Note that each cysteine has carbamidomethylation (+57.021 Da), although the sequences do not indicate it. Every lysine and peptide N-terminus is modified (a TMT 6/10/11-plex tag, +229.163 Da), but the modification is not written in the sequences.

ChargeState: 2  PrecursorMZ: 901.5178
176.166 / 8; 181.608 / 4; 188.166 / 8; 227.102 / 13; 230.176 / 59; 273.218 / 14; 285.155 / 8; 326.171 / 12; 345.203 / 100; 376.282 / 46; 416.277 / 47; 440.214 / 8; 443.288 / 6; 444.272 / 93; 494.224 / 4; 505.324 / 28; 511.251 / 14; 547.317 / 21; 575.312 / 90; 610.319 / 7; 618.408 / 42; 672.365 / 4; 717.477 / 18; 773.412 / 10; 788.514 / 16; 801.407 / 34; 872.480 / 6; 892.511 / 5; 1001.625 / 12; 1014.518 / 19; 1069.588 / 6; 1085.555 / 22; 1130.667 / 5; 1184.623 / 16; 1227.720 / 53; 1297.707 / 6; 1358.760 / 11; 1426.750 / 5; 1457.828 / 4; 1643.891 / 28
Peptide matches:
#1 DVMPEVNAVLEK - high, 99%
PTMs: only the fixed ones; Molecular formula: C74[13C]8H138N16[15N]2O24S; Explained intensity: 84%; Protein: Glucose-6-phosphate isomerase (pgi, P0A6T2); Organism: Escherichia coli; Residues whose order the peaks leave open: V6-N7
Matched peaks:
376.282  y1
505.324  y2
618.408  y3
717.477  y4
788.514  y5
1001.625  y7
1130.667  y8
1227.720  y9
1358.760  y10
1457.828  y11
345.203  b1
444.272  b2
575.312  b3
672.365  b4
801.407  b5
1014.518  b7
1085.555  b8
1184.623  b9
1297.707  b10
1426.750  b11
416.277  a2
547.317  a3
773.412  a5
892.511  precursor-H2O++
227.102  internal PE
285.155  internal VNA
326.171  internal PEV
440.214  internal PEVN
511.251  internal PEVNA
610.319  internal PEVNAV

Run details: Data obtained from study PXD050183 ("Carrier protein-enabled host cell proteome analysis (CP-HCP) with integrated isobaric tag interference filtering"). Sample from Escherichia coli. Sample details: strain: DH5-alpha; material: cell lysate digest; medium: LB broth. Digestion protease: trypsin. The spectra come from Orbitrap Fusion, and fragmentation was by HCD.